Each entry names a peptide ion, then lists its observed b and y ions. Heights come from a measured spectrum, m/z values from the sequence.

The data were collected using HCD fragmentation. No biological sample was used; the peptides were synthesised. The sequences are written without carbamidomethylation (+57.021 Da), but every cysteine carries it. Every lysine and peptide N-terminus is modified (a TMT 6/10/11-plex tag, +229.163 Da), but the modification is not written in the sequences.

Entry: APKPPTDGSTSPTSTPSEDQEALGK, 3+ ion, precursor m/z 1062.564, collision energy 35
301.207 0.60 (b1)
376.276 0.26 (y1)
378.263 0.21 (b3(2+))
398.260 0.05 (b2)
426.789 0.02 (b4(2+))
433.297 0.91 (y2)
525.839 0.06 (b6(2+))
546.381 0.51 (y3)
583.353 0.93 (b7(2+))
611.863 0.08 (b8(2+))
617.418 0.62 (y4)
651.841 0.14 (y10(2+))
655.379 0.21 (b9(2+))
702.364 0.04 (y11(2+))
705.903 0.28 (b10(2+))
746.461 0.28 (y5)
749.419 0.48 (b11(2+))
755.518 0.68 (b3)
797.946 0.02 (b12(2+))
844.931 0.04 (y14(2+))
848.470 0.19 (b13(2+))
852.571 0.01 (b4)
874.520 0.43 (y6)
891.986 0.09 (b14(2+))
942.509 0.08 (b15(2+))
989.547 0.26 (y7)
1050.671 0.02 (b6)
1099.073 0.01 (b18(2+))
1118.589 0.11 (y8)
1156.587 0.03 (b19(2+))
1165.698 0.22 (b7)
1205.621 0.14 (y9)
1216.087 0.05 (y22(2+))
1222.720 0.04 (b8)
1302.674 1.00 (y10)
1309.752 0.06 (b9)
1403.722 0.11 (y11)
1405.708 0.02 (b24(2+))
1410.799 0.08 (b10)
1443.243 0.01 (y24(2+))
1490.754 0.10 (y12)
1497.831 0.13 (b11)
1591.801 0.05 (y13)
1688.854 0.13 (y14)
1695.932 0.02 (b13)
1775.886 0.03 (y15)
1782.964 0.02 (b14)
1884.011 0.03 (b15)

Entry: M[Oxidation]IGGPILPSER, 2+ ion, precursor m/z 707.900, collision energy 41
175.119 1.00 (y1)
304.162 0.10 (y2)
377.206 0.23 (b1)
391.194 0.05 (y3)
488.246 0.55 (y4)
490.290 0.04 (b2)
547.311 0.04 (b3)
601.330 0.16 (y5)
604.333 0.24 (b4)
714.414 0.03 (y6)
811.467 0.20 (y7)
814.469 0.11 (b6)
868.489 0.20 (y8)
925.510 0.69 (y9)
927.553 0.04 (b7)
1038.594 0.51 (y10)

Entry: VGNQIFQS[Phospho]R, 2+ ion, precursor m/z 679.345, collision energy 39
175.119 0.34 (y1)
329.239 0.44 (b1)
386.260 0.19 (b2)
500.303 0.29 (b3)
628.362 1.00 (b4)
741.446 0.48 (b5)
888.514 0.18 (b6)
1016.573 0.05 (b7)

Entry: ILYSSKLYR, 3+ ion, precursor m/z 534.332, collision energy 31
175.119 0.63 (y1)
338.182 0.04 (y2)
343.254 0.22 (b1)
404.766 0.02 (y4(2+))
448.282 0.04 (y5(2+))
451.266 0.03 (y3)
456.338 0.22 (b2)
491.798 0.06 (y6(2+))
573.329 0.18 (y7(2+))
575.865 0.89 (b6(2+))
619.402 0.16 (b3)
629.871 0.74 (y8(2+))
632.407 1.00 (b7(2+))
706.434 0.06 (b4)
713.939 0.85 (b8(2+))
793.466 0.02 (b5)
895.556 0.02 (y5)
982.588 0.05 (y6)
1145.652 0.06 (y7)
1258.736 0.06 (y8)

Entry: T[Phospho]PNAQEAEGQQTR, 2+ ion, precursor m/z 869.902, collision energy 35
175.119 0.13 (y1)
276.167 0.05 (y2)
404.225 0.04 (y3)
411.184 1.00 (b1)
532.284 0.02 (y4)
589.305 0.31 (y5)
622.280 0.05 (b3)
664.813 0.04 (y12(2+))
693.317 0.03 (b4)
718.348 0.06 (y6)
789.385 0.21 (y7)
918.428 0.10 (y8)
950.418 0.04 (b6)
1021.455 0.02 (b7)
1046.486 0.08 (y9)
1117.523 0.12 (y10)
1150.498 0.03 (b8)
1231.566 0.05 (y11)
1328.619 0.77 (y12)
1335.578 0.01 (b10)

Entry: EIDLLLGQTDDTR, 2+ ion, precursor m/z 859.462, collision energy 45
175.119 0.31 (y1)
276.167 1.00 (y2)
359.213 0.43 (b1)
391.194 0.10 (y3)
472.297 0.10 (b2)
506.221 0.01 (y4)
587.324 0.96 (b3)
607.268 0.01 (y5)
700.408 0.28 (b4)
792.348 0.02 (y7)
813.492 0.11 (b5)
905.432 0.02 (y8)
926.576 0.01 (b6)
1018.516 0.01 (y9)
1131.600 0.03 (y10)

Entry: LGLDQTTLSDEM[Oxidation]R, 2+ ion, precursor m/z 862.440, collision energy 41
175.119 0.71 (y1)
322.154 0.05 (y2)
343.254 0.57 (b1)
400.276 0.65 (b2)
451.197 0.03 (y3)
513.360 0.32 (b3)
628.387 1.00 (b4)
756.445 0.27 (b5)
857.493 0.18 (b6)
958.541 0.11 (b7)
1071.625 0.04 (b8)
1273.684 0.09 (b10)

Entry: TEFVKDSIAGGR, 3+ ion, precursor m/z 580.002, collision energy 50
175.119 0.64 (y1)
232.140 0.11 (y2)
289.162 0.17 (y3)
331.218 0.29 (b1)
360.199 0.23 (y4)
460.260 0.77 (b2)
473.283 0.24 (y5)
516.804 0.02 (y8(2+))
532.331 0.11 (b5(2+))
560.315 1.00 (y6)
589.845 0.33 (b6(2+))
607.329 0.56 (b3)
633.361 0.08 (b7(2+))
639.872 0.01 (y10(2+))
675.342 0.14 (y7)
704.393 0.02 (y11(2+))
706.397 0.23 (b4)
725.421 0.02 (b9(2+))
1032.600 0.02 (y8)

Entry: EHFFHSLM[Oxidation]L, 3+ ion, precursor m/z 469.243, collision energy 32
132.102 0.18 (y1)
248.639 0.12 (b2(2+))
279.137 0.14 (y2)
322.174 0.11 (b3(2+))
359.213 0.16 (b1)
395.708 0.04 (b4(2+))
464.237 0.59 (b5(2+))
496.272 0.51 (b2)
507.753 1.00 (b6(2+))
564.295 0.22 (b7(2+))
637.813 0.12 (b8(2+))
643.340 0.22 (b3)
790.409 0.38 (b4)
927.467 0.02 (b5)

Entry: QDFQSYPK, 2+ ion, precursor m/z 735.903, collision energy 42
358.229 0.21 (b1)
376.276 0.31 (y1)
473.256 0.70 (b2)
473.328 1.00 (y2)
620.324 0.20 (b3)
636.392 0.12 (y3)
723.424 0.14 (y4)
748.383 0.27 (b4)
835.415 0.29 (b5)
851.482 0.03 (y5)
998.478 0.10 (b6)
1113.578 0.04 (y7)

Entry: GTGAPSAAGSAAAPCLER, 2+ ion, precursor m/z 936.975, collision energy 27
175.119 0.36 (y1)
388.239 0.14 (b2)
445.261 0.10 (b3)
516.298 1.00 (b4)
674.329 0.36 (y5)
745.366 0.10 (y6)
771.420 0.19 (b7)
842.457 0.19 (b8)
1031.494 0.24 (y10)
1057.548 0.14 (b11)
1102.531 0.20 (y11)
1128.585 0.19 (b12)
1199.622 0.46 (b13)
1357.653 0.80 (y14)
1485.711 0.10 (y16)

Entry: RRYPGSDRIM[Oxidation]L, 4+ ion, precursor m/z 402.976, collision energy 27
132.102 0.22 (y1)
181.462 0.03 (b2(3+))
235.817 0.06 (b3(3+))
271.690 0.07 (b2(2+))
279.137 0.08 (y2)
287.175 0.11 (b5(3+))
316.186 0.07 (b6(3+))
353.222 0.03 (b3(2+))
354.528 0.34 (b7(3+))
392.221 0.14 (y3)
406.562 1.00 (b8(3+))
430.259 0.09 (b5(2+))
444.256 0.31 (b9(3+))
452.731 0.07 (y8(2+))
493.268 0.98 (b10(3+))
531.288 0.44 (b7(2+))
548.323 0.08 (y4)
663.349 0.03 (y5)
750.381 0.03 (y6)
904.456 0.02 (y8)

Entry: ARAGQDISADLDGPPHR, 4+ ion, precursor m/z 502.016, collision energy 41
175.119 0.31 (y1)
205.119 0.03 (y3(2+))
229.158 0.02 (b2(2+))
253.645 0.04 (y4(2+))
293.187 0.03 (b4(2+))
301.207 0.02 (b1)
312.178 0.06 (y2)
357.216 0.07 (b5(2+))
409.231 0.39 (y3)
414.730 1.00 (b6(2+))
471.272 0.09 (b7(2+))
489.244 0.02 (y9(2+))
506.283 0.18 (y4)
514.788 0.17 (b8(2+))
550.307 0.06 (b9(2+))
563.305 0.27 (y5)
585.367 0.04 (b4)
607.820 0.33 (b10(2+))
678.332 0.07 (y6)
713.426 0.02 (b5)
791.416 0.01 (y7)
828.453 0.12 (b6)
941.537 0.02 (b7)
1028.569 0.01 (b8)
1214.633 0.02 (b10)

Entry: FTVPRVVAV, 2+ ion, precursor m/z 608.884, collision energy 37
118.086 0.09 (y1)
189.123 0.23 (y2)
288.192 0.03 (y3)
377.239 0.31 (b1)
415.758 0.60 (b5(2+))
465.292 0.11 (b6(2+))
478.286 0.26 (b2)
514.826 0.23 (b7(2+))
550.345 0.26 (b8(2+))
577.355 1.00 (b3)
640.414 0.34 (y6)
739.482 0.14 (y7)
840.530 0.40 (y8)